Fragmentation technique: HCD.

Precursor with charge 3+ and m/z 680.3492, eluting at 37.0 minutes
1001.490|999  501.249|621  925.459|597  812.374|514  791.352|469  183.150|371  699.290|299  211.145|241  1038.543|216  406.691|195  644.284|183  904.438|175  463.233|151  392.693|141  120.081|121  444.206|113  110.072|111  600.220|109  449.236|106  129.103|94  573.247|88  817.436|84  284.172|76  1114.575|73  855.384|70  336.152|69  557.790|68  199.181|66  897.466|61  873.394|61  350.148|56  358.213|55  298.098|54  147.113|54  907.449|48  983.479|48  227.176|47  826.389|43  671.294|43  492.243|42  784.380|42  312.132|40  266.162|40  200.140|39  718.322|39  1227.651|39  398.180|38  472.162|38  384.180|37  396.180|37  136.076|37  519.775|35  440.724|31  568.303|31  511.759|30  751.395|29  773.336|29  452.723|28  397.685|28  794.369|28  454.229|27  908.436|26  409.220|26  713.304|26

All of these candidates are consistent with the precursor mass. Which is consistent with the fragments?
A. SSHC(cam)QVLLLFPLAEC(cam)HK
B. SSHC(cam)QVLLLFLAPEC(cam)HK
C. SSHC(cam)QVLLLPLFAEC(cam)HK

C
Series b and y, matched ions: 21 for A, 20 for B and 26 for C.

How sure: near certain
Peak assignments: {"147.113": "y1+", "284.172": "y2+", "444.206": "y3+", "573.247": "y4+", "644.284": "y5+", "791.352": "y6+", "396.180": "y6++", "904.438": "y7+", "452.723": "y7++", "1001.490": "y8+", "501.249": "y8++", "1114.575": "y9+", "557.790": "y9++", "1227.651": "y10+", "312.132": "b3+", "472.162": "b4+", "600.220": "b5+", "699.290": "b6+", "350.148": "b6++", "812.374": "b7+", "406.691": "b7++", "925.459": "b8+", "463.233": "b8++", "1038.543": "b9+", "519.775": "b9++", "568.303": "b10++", "129.103": "y1-H2O+", "266.162": "y2-H2O+", "773.336": "y6-H2O+", "983.479": "y8-H2O+", "492.243": "y8-H2O++", "794.369": "b7-H2O+", "397.685": "b7-H2O++", "398.180": "b7-NH3++", "907.449": "b8-H2O+", "908.436": "b8-NH3+", "454.229": "b8-H2O++", "671.294": "a6+", "784.380": "a7+", "897.466": "a8+", "183.150": "LP-CO internal", "199.181": "LL-CO internal", "211.145": "LP internal", "227.176": "LL internal", "298.098": "HC(cam) internal", "358.213": "PLF internal", "718.322": "PLFAEC(cam) internal", "110.072": "immonium H", "120.081": "immonium F"}